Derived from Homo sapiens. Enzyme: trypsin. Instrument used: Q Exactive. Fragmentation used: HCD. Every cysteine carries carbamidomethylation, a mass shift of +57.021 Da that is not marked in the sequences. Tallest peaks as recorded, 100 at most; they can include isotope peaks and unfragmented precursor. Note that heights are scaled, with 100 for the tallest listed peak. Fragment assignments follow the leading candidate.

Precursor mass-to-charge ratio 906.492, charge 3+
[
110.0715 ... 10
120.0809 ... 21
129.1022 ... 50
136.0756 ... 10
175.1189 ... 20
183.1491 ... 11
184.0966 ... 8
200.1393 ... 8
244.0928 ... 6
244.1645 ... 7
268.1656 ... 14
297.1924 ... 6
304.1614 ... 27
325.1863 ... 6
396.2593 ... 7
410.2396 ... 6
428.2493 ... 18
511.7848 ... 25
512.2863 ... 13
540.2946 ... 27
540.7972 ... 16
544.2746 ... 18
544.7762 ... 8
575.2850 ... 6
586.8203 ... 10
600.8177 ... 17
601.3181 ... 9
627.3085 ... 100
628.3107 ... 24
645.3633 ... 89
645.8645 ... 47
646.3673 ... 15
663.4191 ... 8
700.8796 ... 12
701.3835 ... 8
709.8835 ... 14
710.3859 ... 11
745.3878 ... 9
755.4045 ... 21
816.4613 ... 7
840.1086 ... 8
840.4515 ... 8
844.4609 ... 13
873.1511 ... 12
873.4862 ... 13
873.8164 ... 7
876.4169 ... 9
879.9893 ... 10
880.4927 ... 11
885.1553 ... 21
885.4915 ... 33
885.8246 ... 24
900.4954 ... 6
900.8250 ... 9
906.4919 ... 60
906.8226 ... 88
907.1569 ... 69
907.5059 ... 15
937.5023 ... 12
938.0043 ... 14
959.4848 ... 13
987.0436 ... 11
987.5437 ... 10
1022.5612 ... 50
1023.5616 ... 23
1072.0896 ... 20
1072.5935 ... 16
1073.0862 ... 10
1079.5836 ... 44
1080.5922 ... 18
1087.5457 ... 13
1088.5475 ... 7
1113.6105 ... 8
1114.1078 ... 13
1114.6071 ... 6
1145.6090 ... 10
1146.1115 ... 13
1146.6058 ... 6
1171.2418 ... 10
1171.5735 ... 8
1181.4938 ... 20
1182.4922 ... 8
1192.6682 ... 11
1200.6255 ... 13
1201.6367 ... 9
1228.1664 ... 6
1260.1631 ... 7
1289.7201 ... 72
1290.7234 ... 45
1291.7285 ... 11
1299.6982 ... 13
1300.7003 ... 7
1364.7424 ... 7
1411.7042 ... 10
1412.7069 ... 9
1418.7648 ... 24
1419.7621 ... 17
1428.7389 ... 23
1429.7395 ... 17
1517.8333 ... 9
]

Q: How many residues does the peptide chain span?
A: The peptide is 24 residues long.

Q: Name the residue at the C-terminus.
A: R, arginine.

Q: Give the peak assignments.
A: 175.1189 [y1+] | 200.1393 [b2+] | 244.0928 [int DQ] | 268.1656 [int PLG] | 304.1614 [y2+] | 325.1863 [int LGPG] | 396.2593 [int PGLK] | 410.2396 [b3-H2O+] | 428.2493 [b3+] | 511.7848 [y9++] | 512.2863 [y9++ isotope] | 540.2946 [y10++] | 540.7972 [y10++ isotope] | 544.2746 [b9++] | 544.7762 [b9++ isotope] | 575.2850 [b4+] | 600.8177 [b10++] | 601.3181 [b10++ isotope] | 627.3085 [y5+] | 628.3107 [y5+ isotope] | 645.3633 [y12++] | 645.8645 [y12++ isotope] | 646.3673 [y12++ 2nd isotope] | 700.8796 [y13-H2O++] | 701.3835 [y13-H2O++ isotope] | 709.8835 [y13++] | 710.3859 [y13++ isotope] | 745.3878 [b6+] | 755.4045 [y6+] | 816.4613 [a7+] | 840.1086 [y22+++] | 844.4609 [b7+] | 879.9893 [y16++] | 880.4927 [y16++ isotope] | 885.1553 [precursor-CH4SO+++] | 885.4915 [precursor-CH4SO+++ isotope] | 885.8246 [precursor-CH4SO+++ 2nd isotope] | 906.4919 [precursor+++] | 906.8226 [precursor+++ isotope] | 907.1569 [precursor+++ 2nd isotope] | 937.5023 [y17++] | 938.0043 [y17++ isotope] | 959.4848 [b8+] | 987.0436 [y18++] | 987.5437 [y18++ isotope] | 1022.5612 [y9+] | 1023.5616 [y9+ isotope] | 1072.0896 [y20++] | 1072.5935 [y20++ isotope] | 1073.0862 [y20++ 2nd isotope] | 1079.5836 [y10+] | 1080.5922 [y10+ isotope] | 1087.5457 [b9+] | 1088.5475 [b9+ isotope] | 1113.6105 [y21-CH4SO++] | 1114.1078 [y21-CH4SO++ isotope] | 1114.6071 [y21-CH4SO++ 2nd isotope] | 1145.6090 [y21++] | 1146.1115 [y21++ isotope] | 1146.6058 [y21++ 2nd isotope] | 1192.6682 [y11+] | 1200.6255 [b10+] | 1201.6367 [b10+ isotope] | 1289.7201 [y12+] | 1290.7234 [y12+ isotope] | 1291.7285 [y12+ 2nd isotope] | 1299.6982 [b11+] | 1300.7003 [b11+ isotope] | 1364.7424 [b12-CH4SO+] | 1411.7042 [b12-NH3+] | 1412.7069 [b12-NH3+ isotope] | 1418.7648 [y13+] | 1419.7621 [y13+ isotope] | 1428.7389 [b12+] | 1429.7395 [b12+ isotope] | 1517.8333 [y14+]

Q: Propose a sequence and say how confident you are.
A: AKK[Succinyl]M[Oxidation]GLVDQLVEPLGPGLKPPEER - fairly confident, 90%